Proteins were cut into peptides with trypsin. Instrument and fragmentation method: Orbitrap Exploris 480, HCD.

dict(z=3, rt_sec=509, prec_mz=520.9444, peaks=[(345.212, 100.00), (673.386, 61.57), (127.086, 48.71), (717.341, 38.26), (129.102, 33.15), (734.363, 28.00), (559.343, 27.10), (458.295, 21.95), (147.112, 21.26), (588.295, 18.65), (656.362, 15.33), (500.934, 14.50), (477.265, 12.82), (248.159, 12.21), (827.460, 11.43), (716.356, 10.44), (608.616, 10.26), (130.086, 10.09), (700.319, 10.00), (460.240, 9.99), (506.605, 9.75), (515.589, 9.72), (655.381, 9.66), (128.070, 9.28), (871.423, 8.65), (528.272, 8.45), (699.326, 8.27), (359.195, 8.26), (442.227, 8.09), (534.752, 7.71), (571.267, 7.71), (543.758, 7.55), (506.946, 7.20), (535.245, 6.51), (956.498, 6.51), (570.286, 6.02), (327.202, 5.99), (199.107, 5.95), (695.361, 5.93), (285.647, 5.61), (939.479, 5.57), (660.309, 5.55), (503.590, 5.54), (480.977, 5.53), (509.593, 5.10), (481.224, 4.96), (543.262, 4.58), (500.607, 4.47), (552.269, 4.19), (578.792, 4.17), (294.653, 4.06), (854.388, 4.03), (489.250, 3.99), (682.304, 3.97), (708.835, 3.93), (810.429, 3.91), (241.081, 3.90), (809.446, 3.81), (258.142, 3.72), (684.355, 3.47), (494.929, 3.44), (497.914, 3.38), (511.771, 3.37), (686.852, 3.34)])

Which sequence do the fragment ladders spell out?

At charge 3+, a precursor m/z of 520.9444 gives a neutral mass of 1559.811 Da.

y ladder from the C-terminus, baseline water + proton = 19.018:
y1 147.112: +128.094 = K
y2 248.159: +101.047 = T
y3 345.212: +97.053 = P
y4 458.295: +113.083 = L/I
y5 559.343: +101.048 = T
y6 673.386: +114.043 = N
MH+ minus the last y ion: 887.43 = a gap of unknown composition

b series, reading in from the N-terminus, initial value a proton (1.007):
b? 359.195: +358.188 = a gap of unknown composition
b? 460.240: +101.045 = T
b? 588.295: +128.055 = Q
b? 717.341: +129.046 = E

b 717.341 plus y 673.386 differs from the neutral mass plus two protons by 171.10 = K(+43.01)

Result: {358.188}TQEK(carb)NTLPTK, incomplete where a mass is shown. Leu and Ile weigh the same, so both are written L.

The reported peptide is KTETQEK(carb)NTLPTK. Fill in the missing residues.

358.188 = KTE (calculated 358.185)
Calculated mass 1559.816 Da; observed 1559.811 Da.

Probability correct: 0.90
Peak identities: 129.102 (y(1)-H2O); 130.086 (y(1)-NH3); 147.112 (y(1)); 199.107 (internal PT); 248.159 (y(2)); 285.647 (b(5)-H2O^2); 294.653 (b(5)^2); 327.202 (y(3)-H2O); 345.212 (y(3)); 359.195 (b(3)); 442.227 (b(4)-H2O); 458.295 (y(4)); 460.240 (b(4)); 543.262 (b(9)-H2O^2); 543.758 (b(9)-NH3^2); 552.269 (b(9)^2); 559.343 (y(5)); 570.286 (b(5)-H2O); 571.267 (b(5)-NH3); 588.295 (b(5)); 655.381 (y(6)-H2O); 656.362 (y(6)-NH3); 673.386 (y(6)); 699.326 (b(6)-H2O); 700.319 (b(6)-NH3); 717.341 (b(6)); 827.460 (y(7)-NH3); 871.423 (b(7)-NH3); 956.498 (y(8)-NH3)